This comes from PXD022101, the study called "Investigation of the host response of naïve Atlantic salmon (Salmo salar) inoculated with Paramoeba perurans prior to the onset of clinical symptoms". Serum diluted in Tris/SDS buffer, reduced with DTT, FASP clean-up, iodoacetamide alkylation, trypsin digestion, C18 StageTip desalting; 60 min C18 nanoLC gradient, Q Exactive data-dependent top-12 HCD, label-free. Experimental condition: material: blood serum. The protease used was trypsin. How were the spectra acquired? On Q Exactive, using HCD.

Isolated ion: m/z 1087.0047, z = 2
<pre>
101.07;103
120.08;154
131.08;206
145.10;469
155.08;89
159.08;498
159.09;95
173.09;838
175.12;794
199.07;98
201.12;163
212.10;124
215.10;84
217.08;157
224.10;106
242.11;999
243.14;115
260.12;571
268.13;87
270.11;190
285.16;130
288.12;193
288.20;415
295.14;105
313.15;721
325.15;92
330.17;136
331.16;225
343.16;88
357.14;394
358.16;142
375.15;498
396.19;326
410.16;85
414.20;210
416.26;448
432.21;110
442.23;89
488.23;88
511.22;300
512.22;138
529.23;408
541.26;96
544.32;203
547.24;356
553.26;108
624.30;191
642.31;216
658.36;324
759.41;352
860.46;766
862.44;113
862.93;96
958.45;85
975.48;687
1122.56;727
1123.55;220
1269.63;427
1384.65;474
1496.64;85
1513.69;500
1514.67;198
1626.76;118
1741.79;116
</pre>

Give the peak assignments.
175.12 y1 +R, 288.20 y2 +I, 416.26 y3 +Q, 544.32 y4 +Q, 658.36 y5 +N, 759.41 y6 +T, 860.46 y7 +T, 975.48 y8 +D, 1122.56 y9 +F, 1269.63 y10 +F, 1384.65 y11 +D, 1513.69 y12 +E, 173.09 b2 +TA, 260.12 b3 +S, 331.16 b4 +A, 432.21 b5 +T, 547.24 b6 +D, 155.08 b2-H2O, 242.11 b3-H2O, 313.15 b4-H2O, 414.20 b5-H2O, 529.23 b6-H2O, 642.31 b7-H2O, 145.10 a2, 131.08 int AS-CO, 159.08 int AS, 199.07 int TD-H2O, 217.08 int TD, 243.14 int IE, 270.11 int ATD-H2O, 288.12 int ATD, 330.17 int TDI, 375.15 int SATD, 101.07 imm Q, 120.08 imm F

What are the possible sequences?
TASATDIEDFFDTTNQQIR (almost certain, 99%)

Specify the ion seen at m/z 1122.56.
The peak at m/z 1122.56 is assigned to y9, which represents the last 9 residues (FDTTNQQIR), charge 1+.

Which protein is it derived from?
Complement C4 (LOC106573398, A0ABM3EVL7), residues 742 to 760.

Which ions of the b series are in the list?
b2, b3, b4, b5 and b6.

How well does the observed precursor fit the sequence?
m/z calculated: 1087.0058. Resulting error: -1.0 ppm.